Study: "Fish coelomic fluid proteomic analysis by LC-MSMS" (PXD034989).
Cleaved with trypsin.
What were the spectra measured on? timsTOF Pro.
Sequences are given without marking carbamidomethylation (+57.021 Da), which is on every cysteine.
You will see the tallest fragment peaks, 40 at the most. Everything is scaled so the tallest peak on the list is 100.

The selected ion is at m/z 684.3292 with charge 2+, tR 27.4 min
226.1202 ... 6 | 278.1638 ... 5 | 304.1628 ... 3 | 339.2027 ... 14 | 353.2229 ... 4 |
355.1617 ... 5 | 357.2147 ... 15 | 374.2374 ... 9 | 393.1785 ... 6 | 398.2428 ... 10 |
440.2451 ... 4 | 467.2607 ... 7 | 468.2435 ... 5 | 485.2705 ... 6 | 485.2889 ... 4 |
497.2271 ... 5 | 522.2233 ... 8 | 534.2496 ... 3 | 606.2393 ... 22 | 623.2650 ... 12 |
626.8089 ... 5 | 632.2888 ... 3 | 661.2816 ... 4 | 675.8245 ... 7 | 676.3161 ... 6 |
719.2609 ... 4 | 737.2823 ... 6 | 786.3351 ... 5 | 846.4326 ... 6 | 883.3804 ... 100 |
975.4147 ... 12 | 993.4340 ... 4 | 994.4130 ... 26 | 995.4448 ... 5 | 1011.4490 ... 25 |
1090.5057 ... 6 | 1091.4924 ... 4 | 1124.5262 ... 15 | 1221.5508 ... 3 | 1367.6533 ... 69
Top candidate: DKLQPYTEDMK (0.99)
Mods: none
Elemental formula: C59H94N14O21S
Calculated mass: 1366.6439 Da
Error: -0.0 ppm
Bonds covered: 10 of 10
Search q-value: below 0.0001
Protein match: Apolipoprotein A-I-like (LOC116042665, A0A8D0A1Z6)
Precursor neutral mass: 1366.644 Da
Annotated peaks:
393.1785  y3
522.2233  y4
623.2650  y5
786.3351  y6
883.3804  y7
1011.4490  y8
1124.5262  y9
626.8089  y10^2
357.2147  b3
485.2705  b4
846.4326  b7
1090.5057  b9
1221.5508  b10
606.2393  y5-NH3
993.4340  y8-H2O
994.4130  y8-NH3
497.2271  y8-H2O^2
226.1202  b2-H2O
339.2027  b3-H2O
467.2607  b4-H2O
468.2435  b4-NH3
675.8245  precursor-NH3^2
1367.6533  precursor
737.2823  PYTEDM internal